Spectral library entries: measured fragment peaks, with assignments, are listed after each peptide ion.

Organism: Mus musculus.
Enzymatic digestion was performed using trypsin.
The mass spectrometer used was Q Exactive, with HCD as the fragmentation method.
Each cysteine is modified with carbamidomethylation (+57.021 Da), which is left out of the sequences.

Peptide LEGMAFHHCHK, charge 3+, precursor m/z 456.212
<pre>
    peak 101.071 15
    peak 102.055 33 = E immonium
    peak 104.053 8 = M immonium
    peak 110.072 100 = H immonium
    peak 113.071 11
    peak 120.081 25 = F immonium
    peak 129.066 6
    peak 129.103 76 = y1-H2O
    peak 130.087 33 = y1-NH3
    peak 134.060 14
    peak 136.076 76
    peak 143.082 6
    peak 143.118 6
    peak 145.098 10
    peak 147.077 12
    peak 147.113 61 = y1
    peak 152.071 9
    peak 155.082 7
    peak 158.093 11
    peak 166.062 11
    peak 171.113 6
    peak 173.093 10
    peak 175.119 44
    peak 189.069 7
    peak 189.088 6
    peak 201.087 6
    peak 207.113 65
    peak 212.103 6
    peak 214.119 15
    peak 215.139 38 = a2
    peak 217.082 7
    peak 235.108 30
    peak 237.136 16
    peak 242.151 6
    peak 243.135 11 = b2
    peak 260.108 6 = int. GMA
    peak 265.155 14
    peak 267.111 7
    peak 272.172 58
    peak 283.145 22
    peak 284.172 8 = y2
    peak 288.204 14
    peak 294.182 9
    peak 311.139 6
    peak 407.211 18
    peak 417.246 9
    peak 424.712 7
    peak 429.186 8
    peak 444.200 6 = y3
    peak 468.719 7 = y7²⁺
    peak 478.209 17
    peak 546.292 21
    peak 562.747 22 = y9²⁺
    peak 581.268 8 = y4
    peak 587.314 12
    peak 607.250 25
    peak 618.766 6 = y10-NH3²⁺
    peak 627.272 10 = y10²⁺
    peak 641.271 16
    peak 644.372 7
    peak 672.333 13
    peak 676.353 16
    peak 678.289 60
    peak 718.322 7 = y5
</pre>
Estimated confidence: 0.99

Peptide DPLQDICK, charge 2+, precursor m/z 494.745
<pre>
    peak 70.066 39 = P immonium
    peak 72.081 24
    peak 74.061 4
    peak 84.045 6 = Q-NH3 immonium
    peak 84.081 19 = K-NH3 immonium
    peak 86.097 100 = L/I immonium
    peak 88.039 5 = a1
    peak 101.071 7 = Q immonium
    peak 102.056 5
    peak 104.053 9
    peak 110.072 15
    peak 116.071 4
    peak 120.081 16
    peak 129.103 19 = y1-H2O
    peak 130.086 11 = y1-NH3
    peak 133.043 8 = C(cam) immonium
    peak 136.076 10
    peak 141.102 4
    peak 143.118 4
    peak 147.113 18 = y1
    peak 157.134 3
    peak 166.087 5
    peak 167.082 4
    peak 172.115 3
    peak 173.129 4
    peak 175.119 6
    peak 183.149 5 = int. PL-CO
    peak 185.093 31 = a2
    peak 185.129 4
    peak 199.181 5
    peak 201.123 7
    peak 211.145 3 = int. PL
    peak 213.088 22 = b2
    peak 215.140 3
    peak 217.137 12
    peak 219.132 4
    peak 221.128 4
    peak 228.135 4
    peak 233.147 5
    peak 235.108 6
    peak 235.144 5
    peak 242.150 4 = int. LQ
    peak 246.157 4
    peak 253.093 3
    peak 263.139 3
    peak 291.135 3
    peak 294.182 6
    peak 307.144 18 = y2
    peak 308.155 3
    peak 326.171 7 = b3
    peak 357.177 3 = int. LQD
    peak 420.229 5 = y3
    peak 437.230 11 = y7²⁺
    peak 472.711 3
    peak 535.256 10 = y4
    peak 561.305 5
    peak 569.257 3 = b5
    peak 645.301 4 = y5-H2O
    peak 646.292 10 = y5-NH3
    peak 663.316 16 = y5
    peak 689.357 4
    peak 709.352 4
    peak 741.363 3
    peak 776.397 15 = y6
</pre>
Estimated confidence: 0.99

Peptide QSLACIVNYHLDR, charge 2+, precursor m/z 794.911
<pre>
    peak 110.071 37 = H immonium
    peak 120.081 47
    peak 126.055 17
    peak 129.102 44
    peak 136.076 50 = Y immonium
    peak 138.055 19
    peak 147.113 39
    peak 155.081 20
    peak 169.133 17
    peak 173.129 28
    peak 175.120 72 = y1
    peak 183.077 18
    peak 185.165 61
    peak 188.104 17 = a2
    peak 200.140 18
    peak 201.087 86
    peak 201.124 36
    peak 204.086 26
    peak 213.160 100
    peak 216.097 24 = b2
    peak 228.134 40
    peak 242.151 24
    peak 243.134 17
    peak 244.165 20
    peak 254.150 17
    peak 258.145 19
    peak 261.156 15
    peak 277.156 16
    peak 282.146 25
    peak 288.204 24
    peak 300.156 94
    peak 311.172 29 = b3-H2O
    peak 312.156 20 = b3-NH3
    peak 312.228 64
    peak 329.147 22
    peak 329.183 20 = b3
    peak 381.212 20
    peak 383.198 17 = b4-NH3
    peak 389.251 17
    peak 403.231 18 = y3
    peak 540.290 21 = y4
    peak 565.447 19
    peak 585.788 26
    peak 660.370 39
    peak 719.822 18
    peak 731.407 23
    peak 748.310 23
    peak 785.892 49 = precursor-H2O²⁺
    peak 786.396 56 = precursor-NH3²⁺
    peak 817.402 27 = y6
    peak 908.331 42
    peak 916.460 55 = y7
    peak 989.492 54
    peak 1021.424 29
    peak 1029.555 33 = y8
    peak 1060.525 85
    peak 1078.448 49
    peak 1165.466 99
    peak 1166.485 30
    peak 1188.596 71
    peak 1189.588 76 = y9
    peak 1278.560 52
    peak 1287.671 26
    peak 1288.651 34
</pre>
Estimated confidence: 0.90

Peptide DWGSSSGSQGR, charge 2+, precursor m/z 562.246
<pre>
    peak 84.045 19 = Q-NH3 immonium
    peak 84.081 21
    peak 86.097 29
    peak 101.071 51 = Q immonium
    peak 110.072 24
    peak 116.071 8
    peak 129.103 30
    peak 130.065 26
    peak 130.087 9
    peak 132.081 17
    peak 136.076 22
    peak 143.045 21
    peak 143.082 8
    peak 147.113 22
    peak 150.059 11
    peak 161.092 31
    peak 167.093 11
    peak 171.077 9
    peak 173.129 60
    peak 175.119 36 = y1
    peak 187.087 19
    peak 189.087 26
    peak 201.124 16
    peak 228.135 15
    peak 242.078 9
    peak 249.159 17
    peak 258.145 9
    peak 259.075 8
    peak 268.130 9
    peak 272.173 26
    peak 274.120 86 = a2
    peak 278.153 14
    peak 284.104 23 = b2-H2O
    peak 284.172 9
    peak 286.140 11
    peak 302.114 37 = b2
    peak 317.129 16
    peak 318.114 8
    peak 335.139 14
    peak 339.167 8
    peak 347.196 10
    peak 359.136 10 = b3
    peak 367.184 8
    peak 385.259 12
    peak 456.725 9
    peak 504.256 13 = y5
    peak 509.287 12
    peak 513.265 29
    peak 544.254 16
    peak 545.270 12
    peak 553.775 14
    peak 591.284 21 = y6
    peak 678.318 25 = y7
    peak 678.843 8
    peak 719.346 8
    peak 720.424 19
    peak 733.357 25
    peak 734.363 25
    peak 765.350 16 = y8
    peak 804.361 9 = y9-H2O
    peak 822.372 100 = y9
    peak 847.401 8
    peak 848.384 9
    peak 935.412 13
</pre>
Estimated confidence: 0.99

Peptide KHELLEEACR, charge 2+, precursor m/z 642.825
<pre>
    peak 88.876 12
    peak 92.163 11
    peak 92.169 29
    peak 102.055 39 = E immonium
    peak 110.072 90 = H immonium
    peak 112.087 19 = R-NH3 immonium
    peak 129.103 91
    peak 130.086 23
    peak 136.076 32
    peak 137.387 10
    peak 147.114 61
    peak 157.097 26
    peak 159.077 28
    peak 173.128 11
    peak 175.119 26 = y1
    peak 187.072 43
    peak 189.294 11
    peak 199.182 19
    peak 201.086 14
    peak 218.150 20
    peak 226.155 13
    peak 231.123 58
    peak 259.093 21
    peak 266.161 22 = b2
    peak 267.110 24
    peak 278.153 12
    peak 302.102 14
    peak 313.153 13
    peak 316.113 18
    peak 366.130 24
    peak 371.194 15
    peak 377.194 12 = b3-H2O
    peak 395.207 16 = b3
    peak 414.025 13
    peak 470.153 13
    peak 470.658 13
    peak 471.161 18
    peak 515.281 29
    peak 535.233 14 = y4
    peak 546.206 10
    peak 578.774 100 = y9²⁺
    peak 604.642 12
    peak 633.814 17 = precursor-H2O²⁺
    peak 634.303 14 = precursor-NH3²⁺
    peak 634.808 22 = precursor-NH3²⁺ iso1
    peak 664.277 14 = y5
    peak 741.378 54
    peak 777.352 37 = y6
    peak 812.254 12
    peak 842.426 14
    peak 849.911 18
    peak 890.440 30 = y7
    peak 1019.486 64 = y8
    peak 1100.522 19
    peak 1147.355 11
</pre>
Estimated confidence: 0.99

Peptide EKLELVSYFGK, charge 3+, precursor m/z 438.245
<pre>
    peak 91.055 4
    peak 92.164 4
    peak 92.170 4
    peak 102.055 21 = a1
    peak 110.072 4
    peak 120.081 48 = F immonium
    peak 129.102 56 = y1-H2O
    peak 130.050 7
    peak 130.087 14 = y1-NH3
    peak 136.076 42 = Y immonium
    peak 141.102 4
    peak 147.113 33 = y1
    peak 175.119 6
    peak 185.165 6
    peak 186.124 15 = y2-H2O
    peak 187.108 10 = y2-NH3
    peak 197.128 3
    peak 197.165 4
    peak 199.180 11
    peak 204.135 88 = y2
    peak 205.097 4 = int. FG
    peak 215.139 10 = int. LE-CO
    peak 222.124 5
    peak 223.108 55 = int. SY-CO
    peak 232.140 4
    peak 240.134 26 = b2-H2O
    peak 243.134 16 = int. LE
    peak 251.103 30 = int. SY
    peak 258.146 16 = b2
    peak 283.143 7
    peak 332.159 4
    peak 335.209 12
    peak 351.168 5
    peak 351.203 87 = y3
    peak 353.219 31 = b3-H2O
    peak 356.219 8 = int. LEL
    peak 369.178 5
    peak 371.230 20 = b3
    peak 375.236 4
    peak 381.211 3
    peak 393.653 7
    peak 398.170 5 = int. SYF
    peak 399.222 5
    peak 421.280 6
    peak 429.763 6
    peak 436.253 3
    peak 464.251 11
    peak 466.302 6
    peak 482.263 18 = b4-H2O
    peak 484.317 5 = int. KLEL
    peak 500.273 17 = b4
    peak 512.309 6
    peak 514.265 26 = y4
    peak 531.327 4
    peak 532.322 4
    peak 554.319 7
    peak 567.350 8
    peak 577.335 5
    peak 585.358 5 = a5
    peak 595.347 33 = b5-H2O
    peak 601.299 100 = y5
    peak 613.357 21 = b5
    peak 650.379 5
    peak 700.367 15 = y6
</pre>
Estimated confidence: 0.99